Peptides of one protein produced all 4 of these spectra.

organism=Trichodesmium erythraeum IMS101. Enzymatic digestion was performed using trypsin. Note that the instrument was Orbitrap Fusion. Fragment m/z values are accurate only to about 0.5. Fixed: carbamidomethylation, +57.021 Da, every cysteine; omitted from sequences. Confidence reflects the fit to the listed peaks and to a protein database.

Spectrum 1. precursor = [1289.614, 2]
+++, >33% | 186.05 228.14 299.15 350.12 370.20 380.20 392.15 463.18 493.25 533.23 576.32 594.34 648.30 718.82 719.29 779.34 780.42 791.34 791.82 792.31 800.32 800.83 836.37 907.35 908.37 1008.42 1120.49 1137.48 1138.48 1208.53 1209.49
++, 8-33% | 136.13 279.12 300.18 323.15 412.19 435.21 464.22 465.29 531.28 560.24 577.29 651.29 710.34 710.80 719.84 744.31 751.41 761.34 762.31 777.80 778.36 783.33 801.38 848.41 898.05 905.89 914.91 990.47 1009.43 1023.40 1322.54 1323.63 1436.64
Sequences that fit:
#1 ANHGITGQGATEANNYIDYAINALS	firm, 99%
Peak labels:
- y7, 751.41
- b2, 186.05
- b3, 323.15
- b4, 380.20
- b5, 493.25
- b6, 594.34
- b7, 651.29
- b8, 779.34
- b9, 836.37
- b10, 907.35
- b11, 1008.42
- b12, 1137.48
- b13, 1208.53
- b14, 1322.54
- b15, 1436.64
- b15^2+, 718.82
- b16^2+, 800.32
- y8-H2O, 848.41
- b6-H2O, 576.32
- b8-H2O, 761.34
- b8-NH3, 762.31
- b11-H2O, 990.47
- b12-NH3, 1120.49
- imm(Y), 136.13
- b8 13C, 780.42
- b10 13C, 908.37
- b11 13C, 1009.43
- b12 13C, 1138.48
- b13 13C, 1209.49
- b14 13C, 1323.63

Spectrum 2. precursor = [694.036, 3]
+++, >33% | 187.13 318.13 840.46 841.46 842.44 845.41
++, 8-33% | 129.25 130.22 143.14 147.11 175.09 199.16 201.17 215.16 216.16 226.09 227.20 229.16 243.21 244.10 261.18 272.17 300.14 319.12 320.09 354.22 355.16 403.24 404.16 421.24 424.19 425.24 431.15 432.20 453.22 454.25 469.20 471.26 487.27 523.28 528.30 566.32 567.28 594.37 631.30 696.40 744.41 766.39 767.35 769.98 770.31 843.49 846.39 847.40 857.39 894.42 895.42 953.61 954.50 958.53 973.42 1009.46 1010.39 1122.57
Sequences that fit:
#1 TLSEKSQALIDGAATAVYNK	firm, 99%
Peak labels:
- y1, 147.11
- y2, 261.18
- y3, 424.19
- y4, 523.28
- y5, 594.37
- y7, 766.39
- y9, 894.42
- y10, 1009.46
- y11, 1122.57
- b2, 215.16
- b4, 431.15
- b8, 845.41
- b9, 958.53
- y2-NH3, 244.10
- a2, 187.13
- a4, 403.24
- y3 13C, 425.24
- y7 13C, 767.35
- b8 13C, 846.39
- y9 13C, 895.42
- y10 13C, 1010.39

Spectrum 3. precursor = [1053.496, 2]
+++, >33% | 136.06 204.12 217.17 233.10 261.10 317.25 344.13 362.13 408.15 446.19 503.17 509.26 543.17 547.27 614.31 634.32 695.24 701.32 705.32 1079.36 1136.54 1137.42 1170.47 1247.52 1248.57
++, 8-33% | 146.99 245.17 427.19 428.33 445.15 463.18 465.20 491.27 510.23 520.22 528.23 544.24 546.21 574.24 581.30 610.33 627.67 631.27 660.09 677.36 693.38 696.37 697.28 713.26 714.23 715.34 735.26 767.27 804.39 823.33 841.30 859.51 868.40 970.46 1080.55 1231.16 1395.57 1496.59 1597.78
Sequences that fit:
#1 FPYTTTMQGPNYASTEIGK	firm, 99%
Peak labels:
- y1, 146.99
- y2, 204.12
- y3, 317.25
- y4, 446.19
- y5, 547.27
- y6, 634.32
- y7, 705.32
- y8, 868.40
- y10, 1079.36
- y11, 1136.54
- y13, 1395.57
- y14, 1496.59
- y15, 1597.78
- b2, 245.17
- b3, 408.15
- b4, 509.26
- b5, 610.33
- b8, 970.46
- b4-H2O, 491.27
- b6-H2O, 693.38
- a2, 217.17
- imm(Y), 136.06
- b4 13C, 510.23
- y10 13C, 1080.55
- y11 13C, 1137.42

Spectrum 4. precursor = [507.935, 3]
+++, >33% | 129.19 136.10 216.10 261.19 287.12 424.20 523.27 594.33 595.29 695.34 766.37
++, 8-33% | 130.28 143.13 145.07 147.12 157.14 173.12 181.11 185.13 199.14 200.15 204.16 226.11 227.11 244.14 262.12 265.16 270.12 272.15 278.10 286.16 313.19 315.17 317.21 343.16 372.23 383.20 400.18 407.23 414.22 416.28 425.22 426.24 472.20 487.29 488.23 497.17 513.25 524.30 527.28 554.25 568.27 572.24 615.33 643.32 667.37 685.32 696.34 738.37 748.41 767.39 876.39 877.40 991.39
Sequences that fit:
#1 SQALIDGAATAVYNK	firm, 99%
Peak labels:
- y1, 147.12
- y2, 261.19
- y3, 424.20
- y4, 523.27
- y5, 594.33
- y6, 695.34
- y7, 766.37
- b2, 216.10
- b3, 287.12
- b4, 400.18
- b5, 513.25
- b7, 685.32
- b7^2+, 343.16
- b9^2+, 414.22
- y2-NH3, 244.14
- b3-NH3, 270.12
- b4-NH3, 383.20
- b7-H2O, 667.37
- b8-H2O, 738.37
- a4, 372.23
- imm(Y), 136.10
- y3 13C, 425.22
- y4 13C, 524.30
- y5 13C, 595.29
- y6 13C, 696.34
- y7 13C, 767.39

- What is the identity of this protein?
  Phycocyanin, alpha subunit (Tery_5048, Q10UW8).

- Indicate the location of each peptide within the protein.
  TLSEKSQALIDGAATAVYNK (43-62), SQALIDGAATAVYNK (48-62), FPYTTTMQGPNYASTEIGK (63-81), ANHGITGQGATEANNYIDYAINALS (138-162).

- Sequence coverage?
  Coverage = 64/162 residues = 40%.